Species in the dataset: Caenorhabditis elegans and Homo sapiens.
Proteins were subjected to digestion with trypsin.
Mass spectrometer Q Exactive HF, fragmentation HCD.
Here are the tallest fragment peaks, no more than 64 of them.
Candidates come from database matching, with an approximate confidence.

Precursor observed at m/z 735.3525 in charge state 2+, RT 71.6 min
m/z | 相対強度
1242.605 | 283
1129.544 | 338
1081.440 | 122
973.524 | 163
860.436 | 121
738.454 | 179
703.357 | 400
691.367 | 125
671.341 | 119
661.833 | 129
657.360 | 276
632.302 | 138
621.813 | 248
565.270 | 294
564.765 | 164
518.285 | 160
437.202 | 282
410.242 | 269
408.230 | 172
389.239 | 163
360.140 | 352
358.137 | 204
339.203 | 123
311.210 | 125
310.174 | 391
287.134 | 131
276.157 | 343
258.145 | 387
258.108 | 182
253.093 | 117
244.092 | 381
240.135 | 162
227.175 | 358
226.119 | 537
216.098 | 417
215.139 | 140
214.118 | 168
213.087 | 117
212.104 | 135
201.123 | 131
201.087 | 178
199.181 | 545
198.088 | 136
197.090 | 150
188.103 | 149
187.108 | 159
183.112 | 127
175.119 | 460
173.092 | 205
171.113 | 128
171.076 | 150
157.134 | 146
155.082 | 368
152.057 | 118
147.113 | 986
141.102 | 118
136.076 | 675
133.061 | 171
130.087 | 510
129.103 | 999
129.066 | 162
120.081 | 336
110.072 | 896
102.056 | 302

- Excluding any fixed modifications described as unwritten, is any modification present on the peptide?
  Reportable modification: yes; oxidation on M1.

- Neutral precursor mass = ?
  Multiplying (m/z − 1.00728) by 2 gives a neutral mass of 1468.690 Da.

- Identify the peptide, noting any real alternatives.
  M(+15.99)PDHLDVQELEK - 0.99

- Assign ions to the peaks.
  imm(E) at 102.056, imm(H) at 110.072, y_1-H2O at 129.103, y_1-NH3 at 130.087, y_1 at 147.113, y_2-H2O at 258.145, y_2 at 276.157, y_3 at 389.239, y_4 at 518.285, y_11^2+ at 661.833, p-CH4SO^2+ at 703.357, y_7 at 860.436, y_8 at 973.524